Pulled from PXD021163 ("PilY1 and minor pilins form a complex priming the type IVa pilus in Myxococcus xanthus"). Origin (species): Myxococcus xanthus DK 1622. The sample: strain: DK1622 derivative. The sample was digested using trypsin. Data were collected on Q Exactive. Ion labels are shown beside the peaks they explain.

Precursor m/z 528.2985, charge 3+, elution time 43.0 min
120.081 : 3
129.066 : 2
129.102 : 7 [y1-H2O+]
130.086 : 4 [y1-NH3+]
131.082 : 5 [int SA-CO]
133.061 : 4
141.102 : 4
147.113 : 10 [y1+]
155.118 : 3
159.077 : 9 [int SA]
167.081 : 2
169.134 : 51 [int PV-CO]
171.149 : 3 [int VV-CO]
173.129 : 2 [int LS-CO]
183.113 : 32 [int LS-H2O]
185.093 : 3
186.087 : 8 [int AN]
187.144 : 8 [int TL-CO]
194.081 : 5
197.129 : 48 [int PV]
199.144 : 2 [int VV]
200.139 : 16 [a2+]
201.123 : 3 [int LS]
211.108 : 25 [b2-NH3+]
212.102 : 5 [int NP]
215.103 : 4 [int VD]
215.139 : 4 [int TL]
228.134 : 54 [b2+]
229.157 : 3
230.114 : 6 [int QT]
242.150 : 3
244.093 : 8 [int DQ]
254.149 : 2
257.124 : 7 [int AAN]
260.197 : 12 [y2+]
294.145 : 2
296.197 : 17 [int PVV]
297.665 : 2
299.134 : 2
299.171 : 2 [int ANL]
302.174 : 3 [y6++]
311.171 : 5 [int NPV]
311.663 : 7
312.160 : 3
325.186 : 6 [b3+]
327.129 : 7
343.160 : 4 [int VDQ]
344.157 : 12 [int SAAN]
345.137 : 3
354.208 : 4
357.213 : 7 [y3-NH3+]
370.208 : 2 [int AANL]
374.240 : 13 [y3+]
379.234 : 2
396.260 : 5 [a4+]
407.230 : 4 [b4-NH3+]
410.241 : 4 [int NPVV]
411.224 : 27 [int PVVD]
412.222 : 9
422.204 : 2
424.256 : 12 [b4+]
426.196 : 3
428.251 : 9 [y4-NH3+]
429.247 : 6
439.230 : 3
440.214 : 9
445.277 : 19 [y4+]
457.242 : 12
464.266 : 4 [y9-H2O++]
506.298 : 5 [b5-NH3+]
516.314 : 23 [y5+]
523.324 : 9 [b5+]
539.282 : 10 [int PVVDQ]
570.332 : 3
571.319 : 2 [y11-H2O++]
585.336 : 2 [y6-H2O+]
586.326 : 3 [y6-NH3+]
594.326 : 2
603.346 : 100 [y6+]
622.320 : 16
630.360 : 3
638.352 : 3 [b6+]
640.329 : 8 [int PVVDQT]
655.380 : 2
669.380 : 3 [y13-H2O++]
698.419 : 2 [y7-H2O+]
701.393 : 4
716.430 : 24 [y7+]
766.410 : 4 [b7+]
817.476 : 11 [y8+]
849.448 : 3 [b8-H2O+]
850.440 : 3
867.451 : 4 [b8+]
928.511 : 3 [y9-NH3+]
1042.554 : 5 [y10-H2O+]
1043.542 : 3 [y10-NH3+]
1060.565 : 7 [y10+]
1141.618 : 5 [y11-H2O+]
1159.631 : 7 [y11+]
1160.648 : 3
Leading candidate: LNPVVDQTLSAANLK
Est. probability: 99%
PTMs: none | Precursor error: +0.7 ppm | Explained intensity: 83% | Bond coverage: 13 of 14 | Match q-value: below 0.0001 | Protein's organism: Myxococcus xanthus | Neutral mass: 1581.874 Da | Order not shown by the fragments: L1-N2